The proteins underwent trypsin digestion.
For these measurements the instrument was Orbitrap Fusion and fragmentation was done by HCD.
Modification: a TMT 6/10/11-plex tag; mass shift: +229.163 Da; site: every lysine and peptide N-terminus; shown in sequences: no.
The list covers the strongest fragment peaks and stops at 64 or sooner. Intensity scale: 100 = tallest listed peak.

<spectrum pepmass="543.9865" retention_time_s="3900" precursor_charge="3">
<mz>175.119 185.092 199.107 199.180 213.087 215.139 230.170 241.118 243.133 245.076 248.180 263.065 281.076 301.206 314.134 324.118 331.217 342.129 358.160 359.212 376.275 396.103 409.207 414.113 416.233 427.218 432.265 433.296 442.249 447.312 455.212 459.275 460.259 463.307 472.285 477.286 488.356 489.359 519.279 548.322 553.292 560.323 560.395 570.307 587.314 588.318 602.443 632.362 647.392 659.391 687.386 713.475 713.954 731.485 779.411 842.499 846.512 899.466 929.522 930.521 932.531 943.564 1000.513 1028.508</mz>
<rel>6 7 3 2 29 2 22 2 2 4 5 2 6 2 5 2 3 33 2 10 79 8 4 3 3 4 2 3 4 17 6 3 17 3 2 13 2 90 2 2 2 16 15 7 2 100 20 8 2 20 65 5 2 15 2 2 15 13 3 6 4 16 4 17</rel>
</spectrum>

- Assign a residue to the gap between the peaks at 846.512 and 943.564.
  Gap 97.052: proline (P), residue mass 97.053.

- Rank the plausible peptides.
  ETQVPDEIIK (confidence 99%)

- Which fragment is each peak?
  PD-CO internal = 185.092; PD internal = 213.087; EI-CO internal = 215.139; whole tag = 230.170; EI internal = 243.133; DE internal = 245.076; PDE-H2O internal = 324.118; a1 = 331.217; PDE internal = 342.129; DEI internal = 358.160; b1 = 359.212; y1 = 376.275; a2 = 432.265; b2-H2O = 442.249; PDEI internal = 455.212; b2 = 460.259; y6^2 = 472.285; y2 = 489.359; a3 = 560.323; b3-H2O = 570.307; b3 = 588.318; y3 = 602.443; a4 = 659.391; b4 = 687.386; y4-H2O = 713.475; y4 = 731.485; y5 = 846.512; b6 = 899.466; y6 = 943.564; a7 = 1000.513; b7 = 1028.508

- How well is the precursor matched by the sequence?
  The m/z should be 543.9870 in theory, so the error is -0.9 ppm.

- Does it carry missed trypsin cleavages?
  No missed sites.